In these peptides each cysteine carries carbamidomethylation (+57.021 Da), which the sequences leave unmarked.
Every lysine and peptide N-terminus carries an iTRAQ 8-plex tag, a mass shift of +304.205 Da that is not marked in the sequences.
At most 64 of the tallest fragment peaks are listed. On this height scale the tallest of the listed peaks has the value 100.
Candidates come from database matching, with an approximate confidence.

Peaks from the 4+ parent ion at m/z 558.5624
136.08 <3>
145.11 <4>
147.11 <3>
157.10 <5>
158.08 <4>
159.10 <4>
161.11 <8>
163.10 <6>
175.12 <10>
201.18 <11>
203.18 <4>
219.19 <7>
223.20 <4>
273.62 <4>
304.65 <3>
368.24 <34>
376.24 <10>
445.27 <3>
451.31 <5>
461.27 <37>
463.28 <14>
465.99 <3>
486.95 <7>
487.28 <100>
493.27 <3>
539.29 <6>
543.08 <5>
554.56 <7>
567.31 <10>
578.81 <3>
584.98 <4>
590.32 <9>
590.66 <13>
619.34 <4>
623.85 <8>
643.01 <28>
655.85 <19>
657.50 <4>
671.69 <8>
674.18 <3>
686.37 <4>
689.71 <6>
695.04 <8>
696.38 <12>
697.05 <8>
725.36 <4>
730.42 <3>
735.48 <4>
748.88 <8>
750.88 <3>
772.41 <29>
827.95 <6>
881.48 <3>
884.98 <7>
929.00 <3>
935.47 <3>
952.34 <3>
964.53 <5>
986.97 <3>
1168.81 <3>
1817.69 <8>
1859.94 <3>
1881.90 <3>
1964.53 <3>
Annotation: y1 (175.12); y4++ (368.24); b1 (376.24); b2-H2O (445.27); y6++ (461.27); b2 (463.28); y11+++ (487.28); b7++ (493.27); internal PDGRL (539.29); y8++ (567.31); y14+++ (590.32); y14+++ isotope (590.66); y15+++ (619.34); y9++ (623.85); b10++ (655.85); b15+++ (686.37); y11++ (730.42); y4 (735.48); b12++ (748.88); b5 (772.41); y13-NH3++ (827.95); y14++ (884.98)
Best match: ASPPDGRLPDADKGAR
Estimated confidence: firm
Calculated monoisotopic mass: 2230.2280 Da
Share of listed intensity explained: 60%
Measured neutral mass: 2230.220 Da

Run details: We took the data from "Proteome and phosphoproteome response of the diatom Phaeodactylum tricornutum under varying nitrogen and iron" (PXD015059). The specimen is from Phaeodactylum tricornutum. Conditions of this sample: material: cells; fraction: fraction 1. MS used: LTQ Orbitrap Velos.